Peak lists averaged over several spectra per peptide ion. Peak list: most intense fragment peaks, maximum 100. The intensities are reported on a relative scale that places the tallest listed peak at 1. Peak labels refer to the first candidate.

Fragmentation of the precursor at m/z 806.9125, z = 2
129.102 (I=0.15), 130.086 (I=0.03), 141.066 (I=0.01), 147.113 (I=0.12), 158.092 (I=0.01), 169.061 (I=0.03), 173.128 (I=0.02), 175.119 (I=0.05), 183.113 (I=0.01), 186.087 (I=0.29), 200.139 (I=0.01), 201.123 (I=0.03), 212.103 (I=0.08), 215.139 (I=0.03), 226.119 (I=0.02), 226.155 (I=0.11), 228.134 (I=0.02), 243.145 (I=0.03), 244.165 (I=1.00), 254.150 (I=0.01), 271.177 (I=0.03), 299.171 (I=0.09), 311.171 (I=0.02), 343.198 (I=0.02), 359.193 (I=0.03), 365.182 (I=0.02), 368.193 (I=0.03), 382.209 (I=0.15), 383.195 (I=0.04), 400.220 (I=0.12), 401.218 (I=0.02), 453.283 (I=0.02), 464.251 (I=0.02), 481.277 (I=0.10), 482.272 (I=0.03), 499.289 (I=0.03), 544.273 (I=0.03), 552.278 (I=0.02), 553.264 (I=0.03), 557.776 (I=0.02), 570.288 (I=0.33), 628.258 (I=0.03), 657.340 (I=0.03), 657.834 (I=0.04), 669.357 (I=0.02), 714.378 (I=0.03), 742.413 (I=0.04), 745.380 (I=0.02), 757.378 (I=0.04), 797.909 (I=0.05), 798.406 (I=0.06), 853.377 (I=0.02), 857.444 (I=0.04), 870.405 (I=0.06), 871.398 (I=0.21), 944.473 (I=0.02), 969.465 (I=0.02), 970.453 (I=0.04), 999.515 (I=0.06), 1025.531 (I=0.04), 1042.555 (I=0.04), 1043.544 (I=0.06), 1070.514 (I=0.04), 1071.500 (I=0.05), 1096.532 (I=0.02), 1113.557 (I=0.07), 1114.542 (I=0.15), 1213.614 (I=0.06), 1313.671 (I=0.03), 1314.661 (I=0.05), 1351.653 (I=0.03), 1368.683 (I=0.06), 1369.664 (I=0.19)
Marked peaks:
* 147.113 = y1 +K
* 244.165 = y2 +P
* 359.193 = y3 +D
* 570.288 = y5 +PN
* 669.357 = y6 +V
* 999.515 = y9 +KN(+0.98)S
* 1114.542 = y10 +N(+0.98)
* 557.776 = y10^2+
* 1213.614 = y11 +V
* 1314.661 = y12 +T
* 657.834 = y12^2+
* 714.378 = y13^2+ +I
* 186.087 = b2 +AN
* 299.171 = b3 +I
* 400.220 = b4 +T
* 499.289 = b5 +V
* 742.413 = b7 +N(+0.98)K
* 857.444 = b8 +N(+0.98)
* 944.473 = b9 +S
* 1043.544 = b10 +V
* 1369.664 = b13 +PND
* 129.102 = y1-18
* 130.086 = y1-17
* 226.155 = y2-18
* 552.278 = y5-18
* 553.264 = y5-17
* 1096.532 = y10-18
* 169.061 = b2-17
* 382.209 = b4-18
* 383.195 = b4-17
* 481.277 = b5-18
* 1025.531 = b10-18
* 1351.653 = b13-18
* 158.092 = a2
* 271.177 = a3
* 797.909 = prec-18^2+
* 798.406 = prec-17^2+
* 173.128 = TV-28 internal
* 183.113 = TV-18 internal
* 200.139 = NI-28 internal
* 201.123 = TV internal
* 212.103 = PN internal
* 215.139 = IT internal
* 228.134 = NI internal
* 311.171 = VPN internal
* 343.198 = VN(+0.98)K internal
* 401.218 = b4 13C
Peptide call: ANITVN(+0.98)KN(+0.98)SVPNDPK (confident)
Mods: deamidation on N6 and deamidation on N8
Chemical formula: C68H113N19O26
Protein: Serine hydroxymethyltransferase (glyA, P0A825)
Taxon: Escherichia coli

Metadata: Organism: Escherichia coli. Spectra were acquired by HCD fragmentation.